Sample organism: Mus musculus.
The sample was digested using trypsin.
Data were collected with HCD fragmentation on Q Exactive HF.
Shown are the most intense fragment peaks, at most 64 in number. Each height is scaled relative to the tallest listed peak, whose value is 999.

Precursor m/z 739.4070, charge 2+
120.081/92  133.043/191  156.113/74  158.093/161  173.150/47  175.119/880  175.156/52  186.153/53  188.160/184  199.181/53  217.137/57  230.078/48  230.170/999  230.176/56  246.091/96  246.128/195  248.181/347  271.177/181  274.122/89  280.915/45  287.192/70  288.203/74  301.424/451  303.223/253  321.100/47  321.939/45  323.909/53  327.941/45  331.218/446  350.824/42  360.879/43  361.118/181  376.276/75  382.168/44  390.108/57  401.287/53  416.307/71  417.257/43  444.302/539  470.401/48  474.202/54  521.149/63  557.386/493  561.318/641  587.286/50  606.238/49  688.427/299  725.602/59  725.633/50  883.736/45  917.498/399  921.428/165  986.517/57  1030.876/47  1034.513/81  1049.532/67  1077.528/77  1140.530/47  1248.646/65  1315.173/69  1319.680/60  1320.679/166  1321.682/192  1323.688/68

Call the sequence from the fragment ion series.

For precursor m/z 739.4070 and charge 2+: neutral mass 1476.799 Da.

Reading the y ions from the C-terminus, with water plus a proton (19.018) as the start:
y1 175.119: +156.101 = R
y2 288.203: +113.084 = L/I
y3 401.287: +113.084 = L/I
y4 561.318: +160.031 = C(+57.02)
y? 921.428: +360.110 = a stretch of undetermined residues
y? 1034.513: +113.085 = L/I
MH+ minus the last y ion: 443.29 = tentatively L/I + T, after taking off the terminal +229.16, order unknown

Beginning at a proton (1.007), read the b ions from the N-terminus:
b1 331.218: +330.211 = T with the terminal +229.16
b2 444.302: +113.084 = L/I
b3 557.386: +113.084 = L/I
b4 688.427: +131.041 = M
b6 917.498: +229.071 = tentatively D + N, order unknown
b7 1077.528: +160.030 = C(+57.02)
Between the last b ion and the whole peptide (MH+ - H2O): 382.27 = a stretch of undetermined residues

The steps fix (tmt)-TLLM<gap 229.071>C(cam)LLR, where a mass stands for residues that they leave open. L is written for L/I.

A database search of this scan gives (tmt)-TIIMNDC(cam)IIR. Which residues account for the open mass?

229.071: ND, 229.070 by calculation
Peptide mass: 1476.800 Da (calculated).

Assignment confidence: firm
Annotation: y1 = 175.119 | y2 = 288.203 | y3 = 401.287 | y4 = 561.318 | y7 = 921.428 | y8 = 1034.513 | b1 = 331.218 | b2 = 444.302 | b3 = 557.386 | b4 = 688.427 | b6 = 917.498 | b7 = 1077.528 | y1-NH3 = 158.093 | y2-NH3 = 271.177 | a1 = 303.223 | a2 = 416.307 | a7 = 1049.532 | int. ND = 230.078 | int. MN = 246.091 | int. C(cam)I-CO = 246.128 | int. C(cam)I = 274.122 | int. MND = 361.118 | int. NDC(cam) = 390.108 | int. IMND = 474.202 | int. MNDC(cam) = 521.149 | Imm-C(cam) = 133.043 | whole tag = 230.170